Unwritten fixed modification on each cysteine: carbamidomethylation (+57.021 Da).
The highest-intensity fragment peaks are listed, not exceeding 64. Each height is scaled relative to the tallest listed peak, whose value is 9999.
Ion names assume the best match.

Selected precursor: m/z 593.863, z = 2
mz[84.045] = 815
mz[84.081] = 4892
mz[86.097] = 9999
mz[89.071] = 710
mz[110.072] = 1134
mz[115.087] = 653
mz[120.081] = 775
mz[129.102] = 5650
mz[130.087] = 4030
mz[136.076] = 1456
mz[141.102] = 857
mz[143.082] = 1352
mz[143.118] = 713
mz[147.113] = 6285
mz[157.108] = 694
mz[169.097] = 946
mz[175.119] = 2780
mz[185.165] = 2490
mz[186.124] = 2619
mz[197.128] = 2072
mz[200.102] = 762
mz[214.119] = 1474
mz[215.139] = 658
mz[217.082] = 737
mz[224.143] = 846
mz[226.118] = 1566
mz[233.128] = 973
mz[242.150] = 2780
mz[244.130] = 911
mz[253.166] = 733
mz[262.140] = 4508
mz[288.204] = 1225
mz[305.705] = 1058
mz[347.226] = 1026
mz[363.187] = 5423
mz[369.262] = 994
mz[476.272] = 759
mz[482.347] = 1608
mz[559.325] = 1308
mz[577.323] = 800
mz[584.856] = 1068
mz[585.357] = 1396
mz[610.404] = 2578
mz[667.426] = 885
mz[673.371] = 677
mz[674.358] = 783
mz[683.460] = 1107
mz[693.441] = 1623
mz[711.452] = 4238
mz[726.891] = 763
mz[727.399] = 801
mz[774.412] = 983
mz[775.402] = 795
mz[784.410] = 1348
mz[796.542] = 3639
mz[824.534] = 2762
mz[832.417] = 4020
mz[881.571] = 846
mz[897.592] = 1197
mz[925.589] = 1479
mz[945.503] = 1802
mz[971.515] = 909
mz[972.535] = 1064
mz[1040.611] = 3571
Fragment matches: 147.113 -> y1+ +K, 262.140 -> y2+ +D, 363.187 -> y3+ +T, 476.272 -> y4+ +I, 577.323 -> y5+ +T, 369.262 -> b3+ +RLV, 482.347 -> b4+ +L, 610.404 -> b5+ +Q, 305.705 -> b5++, 711.452 -> b6+ +T, 824.534 -> b7+ +I, 925.589 -> b8+ +T, 1040.611 -> b9+ +D, 129.102 -> y1-H2O+, 130.087 -> y1-NH3+, 244.130 -> y2-H2O+, 253.166 -> b2-NH3+, 693.441 -> b6-H2O+, 347.226 -> b6-H2O++, 683.460 -> a6+, 796.542 -> a7+, 897.592 -> a8+, 584.856 -> precursor-H2O++, 197.128 -> TI-H2O internal, 215.139 -> TI internal, 217.082 -> TD internal, 242.150 -> LQ internal, 84.045 -> immonium Q-NH3, 84.081 -> immonium K-NH3, 86.097 -> immonium L/I, 585.357 -> precursor-H2O++ iso1
Match: RLVLQTITDK (prob. 99%)
Mods: none
Formula: C52H95N15O16
Matched intensity: 66%
Bond coverage: 7 of 9
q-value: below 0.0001
Observed mass: 1185.711 Da

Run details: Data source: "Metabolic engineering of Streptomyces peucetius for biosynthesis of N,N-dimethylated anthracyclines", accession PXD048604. Biological source: Streptomyces peucetius subsp. caesius. Enzyme used for proteolysis: trypsin. Acquisition: HCD on Q Exactive HF.